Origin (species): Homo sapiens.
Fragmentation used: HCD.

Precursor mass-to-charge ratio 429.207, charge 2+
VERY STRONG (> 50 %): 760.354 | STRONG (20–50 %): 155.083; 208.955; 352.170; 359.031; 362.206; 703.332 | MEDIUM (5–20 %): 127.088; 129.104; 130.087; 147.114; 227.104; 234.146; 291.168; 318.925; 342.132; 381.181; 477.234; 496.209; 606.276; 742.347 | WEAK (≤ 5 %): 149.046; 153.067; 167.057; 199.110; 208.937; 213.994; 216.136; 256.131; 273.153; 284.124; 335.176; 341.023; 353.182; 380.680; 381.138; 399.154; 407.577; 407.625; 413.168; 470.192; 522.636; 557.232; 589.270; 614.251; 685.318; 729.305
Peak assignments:
m/z 127.088: a2
m/z 129.104: y1-H2O
m/z 130.087: y1-NH3
m/z 147.114: y1
m/z 155.083: b2
m/z 199.110: int. PE-CO
m/z 216.136: y2-H2O
m/z 227.104: int. PE
m/z 234.146: y2
m/z 284.124: int. GPE
m/z 291.168: y3
m/z 342.132: int. PED
m/z 352.170: y7(2+)
m/z 353.182: a4
m/z 362.206: y4
m/z 380.680: y8(2+)
m/z 381.181: b4
m/z 399.154: int. GPED
m/z 413.168: int. PEDA
m/z 470.192: int. PEDAG
m/z 477.234: y5
m/z 496.209: b5
m/z 606.276: y6
m/z 685.318: y7-H2O
m/z 703.332: y7
m/z 742.347: y8-H2O
m/z 760.354: y8
Peptide call: PGPEDAGSK [99%]
PTMs: none
Elemental formula: C35H56N10O15
Calculated mass: 856.3927 Da
Intensity explained: 78%
Bonds covered: 8 of 8
Protein's organism: Homo sapiens
Order not shown by the fragments: none